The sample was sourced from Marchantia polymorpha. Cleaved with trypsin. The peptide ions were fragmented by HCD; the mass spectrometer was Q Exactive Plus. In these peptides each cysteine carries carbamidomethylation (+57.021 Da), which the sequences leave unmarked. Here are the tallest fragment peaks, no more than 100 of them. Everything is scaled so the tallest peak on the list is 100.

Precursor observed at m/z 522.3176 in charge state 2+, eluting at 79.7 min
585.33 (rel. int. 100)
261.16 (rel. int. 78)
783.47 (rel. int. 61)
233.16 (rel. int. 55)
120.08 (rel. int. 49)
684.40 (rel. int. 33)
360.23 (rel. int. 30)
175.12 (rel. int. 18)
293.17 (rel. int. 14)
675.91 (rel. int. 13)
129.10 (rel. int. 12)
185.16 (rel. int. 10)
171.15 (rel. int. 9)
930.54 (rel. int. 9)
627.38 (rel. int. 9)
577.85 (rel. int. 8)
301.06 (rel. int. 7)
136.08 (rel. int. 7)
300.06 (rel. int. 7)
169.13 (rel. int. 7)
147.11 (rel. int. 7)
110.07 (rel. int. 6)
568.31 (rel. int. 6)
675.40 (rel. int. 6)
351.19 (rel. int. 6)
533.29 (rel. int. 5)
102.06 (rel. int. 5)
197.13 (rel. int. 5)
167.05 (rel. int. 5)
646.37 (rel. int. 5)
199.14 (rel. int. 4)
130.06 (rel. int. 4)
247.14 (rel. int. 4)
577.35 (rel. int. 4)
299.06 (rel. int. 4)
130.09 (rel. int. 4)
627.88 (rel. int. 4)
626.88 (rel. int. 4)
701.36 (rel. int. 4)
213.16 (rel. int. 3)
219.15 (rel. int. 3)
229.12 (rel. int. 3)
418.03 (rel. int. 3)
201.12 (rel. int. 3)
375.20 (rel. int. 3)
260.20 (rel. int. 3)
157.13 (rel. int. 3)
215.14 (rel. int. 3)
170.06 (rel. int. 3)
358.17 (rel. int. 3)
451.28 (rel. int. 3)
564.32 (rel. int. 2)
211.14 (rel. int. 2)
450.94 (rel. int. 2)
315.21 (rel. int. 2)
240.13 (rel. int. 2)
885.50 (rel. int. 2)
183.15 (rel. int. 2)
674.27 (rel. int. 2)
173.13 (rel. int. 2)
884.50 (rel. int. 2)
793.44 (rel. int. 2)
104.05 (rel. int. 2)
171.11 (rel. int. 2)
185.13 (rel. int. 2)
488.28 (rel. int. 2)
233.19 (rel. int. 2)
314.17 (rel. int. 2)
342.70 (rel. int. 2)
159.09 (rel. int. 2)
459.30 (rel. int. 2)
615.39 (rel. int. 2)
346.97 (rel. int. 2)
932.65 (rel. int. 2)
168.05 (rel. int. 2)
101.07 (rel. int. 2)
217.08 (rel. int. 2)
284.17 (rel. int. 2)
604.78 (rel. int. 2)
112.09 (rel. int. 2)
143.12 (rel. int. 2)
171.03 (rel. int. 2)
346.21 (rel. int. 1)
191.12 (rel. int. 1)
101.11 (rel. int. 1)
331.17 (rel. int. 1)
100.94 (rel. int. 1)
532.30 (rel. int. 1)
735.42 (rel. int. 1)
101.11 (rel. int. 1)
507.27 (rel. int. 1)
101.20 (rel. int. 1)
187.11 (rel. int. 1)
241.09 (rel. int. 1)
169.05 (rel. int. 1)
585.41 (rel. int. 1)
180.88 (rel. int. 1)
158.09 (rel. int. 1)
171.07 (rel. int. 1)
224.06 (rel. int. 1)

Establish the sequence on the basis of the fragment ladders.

Neutral mass 1042.621 Da (precursor m/z 522.3176, 2+).

From a start of water plus a proton (19.018), the y ions read from the C-terminal end:
y1 175.12: +156.10 = R
y3 375.20: +200.08 = perhaps A + E (order unknown)
y4 488.28: +113.08 = L/I
y5 585.33: +97.05 = P
y6 684.40: +99.07 = V
y7 783.47: +99.07 = V
y8 930.54: +147.07 = F
What is left from the last y ion to MH+: 113.09 = L/I

b series, N-terminal residue first, counted from a proton (1.007):
b2 261.16: +260.15 = perhaps F + L/I (order unknown)
b3 360.23: +99.07 = V

Putting the steps together: LFVVPL[200.08]R. This is not a full sequence. L is written for L/I.

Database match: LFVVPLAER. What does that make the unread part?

The gap of 200.08 is AE, calculated 200.080.
Whole peptide: calculated 1042.618 Da, measured 1042.621.

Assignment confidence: 99%
Peak assignments: {"102.06": "imm E", "112.09": "imm R-NH3", "120.08": "imm F", "157.13": "int LA-CO", "158.09": "y(1)-NH3+", "169.13": "int VP-CO", "171.15": "int VV-CO", "175.12": "y(1)+", "183.15": "int PL-CO", "185.13": "int LA", "197.13": "int VP", "199.14": "int VV", "211.14": "int PL", "219.15": "int FV-CO", "233.16": "a(2)+", "247.14": "int FV", "261.16": "b(2)+", "284.17": "y(5)-H2O++", "293.17": "y(5)++", "314.17": "int LAE", "342.70": "y(6)++", "346.21": "int FVV", "358.17": "y(3)-NH3+", "360.23": "b(3)+", "375.20": "y(3)+", "488.28": "y(4)+", "568.31": "y(5)-NH3+", "585.33": "y(5)+", "684.40": "y(6)+", "783.47": "y(7)+", "930.54": "y(8)+"}